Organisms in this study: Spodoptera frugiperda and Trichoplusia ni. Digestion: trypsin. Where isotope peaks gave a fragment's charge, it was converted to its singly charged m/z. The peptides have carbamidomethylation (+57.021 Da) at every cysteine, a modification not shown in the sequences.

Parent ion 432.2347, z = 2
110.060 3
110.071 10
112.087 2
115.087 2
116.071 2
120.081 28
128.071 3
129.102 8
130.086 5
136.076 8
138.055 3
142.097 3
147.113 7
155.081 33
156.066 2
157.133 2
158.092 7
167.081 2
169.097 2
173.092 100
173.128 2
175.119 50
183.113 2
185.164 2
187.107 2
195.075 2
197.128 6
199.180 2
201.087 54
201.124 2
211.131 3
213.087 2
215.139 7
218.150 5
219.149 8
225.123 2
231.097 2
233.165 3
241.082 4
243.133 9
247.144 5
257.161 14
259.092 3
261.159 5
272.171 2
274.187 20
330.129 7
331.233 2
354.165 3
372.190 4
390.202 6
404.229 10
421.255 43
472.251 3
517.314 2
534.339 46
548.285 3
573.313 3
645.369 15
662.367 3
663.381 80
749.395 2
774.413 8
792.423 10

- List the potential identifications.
  AEELFVR (confidence 99%)

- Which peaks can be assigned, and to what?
  imm(R-NH3) at 112.087; imm(F) at 120.081; y1-NH3 at 158.092; a2 at 173.092; y1 at 175.119; b2 at 201.087; internal EL-CO at 215.139; internal FV-CO at 219.149; internal EL-H2O at 225.123; internal EE-CO at 231.097; internal LF-CO at 233.165; internal EE-H2O at 241.082; internal EL at 243.133; internal FV at 247.144; y2-NH3 at 257.161; internal EE at 259.092; internal LF at 261.159; y2 at 274.187; b3 at 330.129; internal ELF-H2O at 372.190; internal ELF at 390.202; y3-NH3 at 404.229; y3 at 421.255; y4-NH3 at 517.314; y4 at 534.339; y5-H2O at 645.369; y5 at 663.381; y6-H2O at 774.413; y6 at 792.423

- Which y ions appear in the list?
  y1, y2, y3, y4, y5 and y6.

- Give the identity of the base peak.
  Peak m/z 173.092 -> a2: the first 2 residues (AE), charge 1+, minus CO.